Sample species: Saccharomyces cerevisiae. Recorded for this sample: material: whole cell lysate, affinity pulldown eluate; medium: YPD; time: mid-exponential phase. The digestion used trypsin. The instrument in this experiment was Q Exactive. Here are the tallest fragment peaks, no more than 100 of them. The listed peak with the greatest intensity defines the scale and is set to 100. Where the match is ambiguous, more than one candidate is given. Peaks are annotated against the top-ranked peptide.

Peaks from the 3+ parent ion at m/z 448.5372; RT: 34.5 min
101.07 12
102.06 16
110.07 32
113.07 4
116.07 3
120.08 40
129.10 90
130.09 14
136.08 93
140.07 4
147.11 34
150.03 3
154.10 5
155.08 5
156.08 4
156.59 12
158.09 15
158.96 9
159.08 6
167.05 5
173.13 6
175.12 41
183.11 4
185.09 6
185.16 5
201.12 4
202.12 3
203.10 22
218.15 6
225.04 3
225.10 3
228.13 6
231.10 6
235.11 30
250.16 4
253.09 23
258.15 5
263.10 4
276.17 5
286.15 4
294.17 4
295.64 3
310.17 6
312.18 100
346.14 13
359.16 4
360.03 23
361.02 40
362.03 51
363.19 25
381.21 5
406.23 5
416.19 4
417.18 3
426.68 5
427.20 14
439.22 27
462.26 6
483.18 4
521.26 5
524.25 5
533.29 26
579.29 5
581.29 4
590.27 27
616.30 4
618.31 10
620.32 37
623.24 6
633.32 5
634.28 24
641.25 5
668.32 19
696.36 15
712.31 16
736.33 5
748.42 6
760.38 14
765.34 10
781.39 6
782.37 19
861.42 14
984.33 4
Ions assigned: 102.06 -> immonium E; 110.07 -> immonium H; 136.08 -> immonium Y; 156.59 -> y2(2+); 158.09 -> y1-17; 175.12 -> y1; 203.10 -> a2; 231.10 -> b2; 294.17 -> y2-18; 295.64 -> y4(2+); 312.18 -> y2; 427.20 -> y3; 483.18 -> b4; 590.27 -> y4; 623.24 -> b6-18; 641.25 -> b6; 736.33 -> b7-18; 760.38 -> y6; 861.42 -> y7
Matches:
#1 TEDHTGLYDHR (very high, 99%)
Mods: none
Formula: C56H82N18O21
Share of listed intensity explained: 35%
Bonds covered: 8 of 10
Protein match: Magnesium transporter ALR1 (ALR1, Q08269)
Location: 29-39
Taxon: Saccharomyces cerevisiae
Measured neutral mass: 1342.590 Da
Order not shown by the fragments: T1-E2, D3-H4
Likely co-fragmented peptide: INSAEAYK (2+), giving 147.11 -> y1; 228.13 -> b2; 310.17 -> y2; 381.21 -> y3; 581.29 -> y5; 668.32 -> y6; 782.37 -> y7